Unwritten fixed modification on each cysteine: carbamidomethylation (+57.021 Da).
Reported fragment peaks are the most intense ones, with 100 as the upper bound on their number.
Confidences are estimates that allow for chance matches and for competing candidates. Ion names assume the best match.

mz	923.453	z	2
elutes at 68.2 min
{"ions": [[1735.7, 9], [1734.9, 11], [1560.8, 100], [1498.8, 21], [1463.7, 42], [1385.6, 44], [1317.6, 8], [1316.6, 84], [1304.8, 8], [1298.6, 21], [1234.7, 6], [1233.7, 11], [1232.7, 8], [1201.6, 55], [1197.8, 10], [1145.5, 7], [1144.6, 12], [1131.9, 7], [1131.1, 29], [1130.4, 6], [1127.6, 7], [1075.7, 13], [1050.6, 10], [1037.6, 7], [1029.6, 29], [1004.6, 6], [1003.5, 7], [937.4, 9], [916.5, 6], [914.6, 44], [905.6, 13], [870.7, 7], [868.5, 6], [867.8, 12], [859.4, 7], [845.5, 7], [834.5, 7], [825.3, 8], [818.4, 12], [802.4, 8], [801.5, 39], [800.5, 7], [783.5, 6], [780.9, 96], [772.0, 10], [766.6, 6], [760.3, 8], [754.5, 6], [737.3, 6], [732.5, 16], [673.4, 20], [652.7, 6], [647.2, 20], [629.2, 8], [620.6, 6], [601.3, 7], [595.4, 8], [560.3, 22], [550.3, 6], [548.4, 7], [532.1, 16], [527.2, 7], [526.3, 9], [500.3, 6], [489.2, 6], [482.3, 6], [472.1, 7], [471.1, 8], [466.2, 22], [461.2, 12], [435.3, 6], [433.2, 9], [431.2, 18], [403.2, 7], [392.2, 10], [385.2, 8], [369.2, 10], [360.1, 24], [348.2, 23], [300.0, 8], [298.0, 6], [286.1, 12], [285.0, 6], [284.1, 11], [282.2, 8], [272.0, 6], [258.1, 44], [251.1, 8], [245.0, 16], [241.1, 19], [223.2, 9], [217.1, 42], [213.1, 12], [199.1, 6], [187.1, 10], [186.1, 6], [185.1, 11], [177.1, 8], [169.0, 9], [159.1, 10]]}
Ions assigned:
- y1+, 185.1
- y2+, 284.1
- y3+, 431.2
- y4+, 560.3
- y5+, 673.4
- y6+, 801.5
- y8+, 1029.6
- y9+, 1144.6
- y10+, 1201.6
- y10++, 601.3
- y11+, 1316.6
- y12+, 1463.7
- y12++, 732.5
- y13+, 1560.8
- y13++, 780.9
- b2+, 286.1
- y6-H2O+, 783.5
- y9-NH3+, 1127.6
- y11-H2O+, 1298.6
- y13-H2O++, 772.0
- a2+, 258.1
- y6+ 13C, 802.4
- y11+ 13C, 1317.6
Candidate: WVPFDGDDIQLEFVR[+10.0083]
Reliability: 0.99
Close rivals: nothing close
Molecular formula: C80[13C]6H122N16[15N]4O25
Intensity explained: 45%
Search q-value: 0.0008
From protein: Dolichyl-diphosphooligosaccharide--protein glycosyltransferase 48 kDa subunit (DDOST, P39656)
Species: Homo sapiens
Measured neutral mass: 1844.891 Da

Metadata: This one is from Homo sapiens. The sample: strain: HEK293 Flp-In T-REx; material: whole cell lysate; medium: SILAC DMEM high glucose with 10% dialyzed FBS; time: 72 h after siRNA transfection; silac mix: TRABD siRNA versus non-targeting siRNA. Digestion enzyme: trypsin. Fragment spectra were generated by HCD and measured on Orbitrap Ascend. Fragment masses are of low resolution, good to about 0.5 m/z.